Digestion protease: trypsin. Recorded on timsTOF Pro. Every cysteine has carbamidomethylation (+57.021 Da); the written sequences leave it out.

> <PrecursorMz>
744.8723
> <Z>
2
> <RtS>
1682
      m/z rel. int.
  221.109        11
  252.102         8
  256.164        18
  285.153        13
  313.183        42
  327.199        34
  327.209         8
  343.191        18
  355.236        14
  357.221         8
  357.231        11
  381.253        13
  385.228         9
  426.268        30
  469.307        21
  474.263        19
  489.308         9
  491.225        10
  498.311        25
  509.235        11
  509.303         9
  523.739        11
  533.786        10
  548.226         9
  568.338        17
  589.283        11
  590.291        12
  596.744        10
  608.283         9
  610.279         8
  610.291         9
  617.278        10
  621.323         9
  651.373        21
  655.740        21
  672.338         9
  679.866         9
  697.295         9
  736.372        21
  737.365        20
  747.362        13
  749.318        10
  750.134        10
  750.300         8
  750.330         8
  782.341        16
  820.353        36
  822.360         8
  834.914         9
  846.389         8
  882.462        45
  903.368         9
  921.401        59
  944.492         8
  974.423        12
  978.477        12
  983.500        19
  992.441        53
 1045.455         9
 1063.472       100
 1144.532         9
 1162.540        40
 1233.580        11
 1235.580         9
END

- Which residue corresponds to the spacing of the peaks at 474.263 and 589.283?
  Taking the difference yields 115.020, in agreement with aspartate (D), residue mass 115.027.

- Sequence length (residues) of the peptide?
  A total of 15 residues.

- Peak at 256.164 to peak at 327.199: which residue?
  The match is alanine (A): gap 71.035, residue mass 71.037.

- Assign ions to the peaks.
  256.164 is b3 | 313.183 is internal-AVAA | 327.199 is b4 | 426.268 is b5 | 474.263 is y4 | 568.338 is b7 | 589.283 is y5 | 608.283 is y12-H2O++ | 651.373 is b8-H2O | 749.318 is y6 | 820.353 is y7 | 921.401 is y8 | 974.423 is y9-H2O | 992.441 is y9 | 1045.455 is y10-H2O | 1063.472 is y10 | 1144.532 is y11-H2O | 1162.540 is y11 | 1233.580 is y12

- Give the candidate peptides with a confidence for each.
  AALAVAATACDVEAR
Conf.: confident